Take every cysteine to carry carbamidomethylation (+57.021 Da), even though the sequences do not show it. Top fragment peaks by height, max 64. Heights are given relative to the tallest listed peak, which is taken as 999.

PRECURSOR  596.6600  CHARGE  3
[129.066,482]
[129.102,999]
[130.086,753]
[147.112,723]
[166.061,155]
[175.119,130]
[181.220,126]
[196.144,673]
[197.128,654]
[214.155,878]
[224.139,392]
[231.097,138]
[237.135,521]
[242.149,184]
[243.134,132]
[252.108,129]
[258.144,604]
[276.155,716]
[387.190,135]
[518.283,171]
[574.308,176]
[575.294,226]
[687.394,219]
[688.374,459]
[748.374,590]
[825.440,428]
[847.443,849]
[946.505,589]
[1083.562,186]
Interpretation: QIVHNIHVVTELEEK, probability 99%
Molecular formula: C79H130N22O25
Theoretical neutral mass: 1786.9577 Da
Share of listed intensity explained: 82%
Bonds covered: 8 of 14
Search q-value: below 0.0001
Protein match: 4-hydroxy-3-methylbut-2-enyl diphosphate reductase (ispH, A0AAJ5SHI0)
Protein positions: 69-83
Assigned peaks:
[129.066,482] = n/a
[129.102,999] = y1-H2O
[130.086,753] = y1-NH3
[147.112,723] = y1
[166.061,155] = n/a
[175.119,130] = n/a
[181.220,126] = n/a
[196.144,673] = n/a
[197.128,654] = n/a
[214.155,878] = a2
[224.139,392] = b2-H2O
[231.097,138] = internal TE
[237.135,521] = internal VH
[242.149,184] = b2
[243.134,132] = internal EL
[252.108,129] = internal HN
[258.144,604] = y2-H2O
[276.155,716] = y2
[387.190,135] = y3-H2O
[518.283,171] = y4
[574.308,176] = b5-H2O
[575.294,226] = b5-NH3
[687.394,219] = b6-H2O
[688.374,459] = b6-NH3
[748.374,590] = y6
[825.440,428] = b7-NH3
[847.443,849] = y7
[946.505,589] = y8
[1083.562,186] = y9

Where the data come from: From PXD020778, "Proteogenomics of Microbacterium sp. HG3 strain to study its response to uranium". The sample was taken from Microbacterium sp. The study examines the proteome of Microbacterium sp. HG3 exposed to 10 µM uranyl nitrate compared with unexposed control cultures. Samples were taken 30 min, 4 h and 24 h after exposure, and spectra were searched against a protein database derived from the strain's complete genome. The sample: strain: HG3. Protease for the digest: trypsin. Source instrument: Q Exactive HF.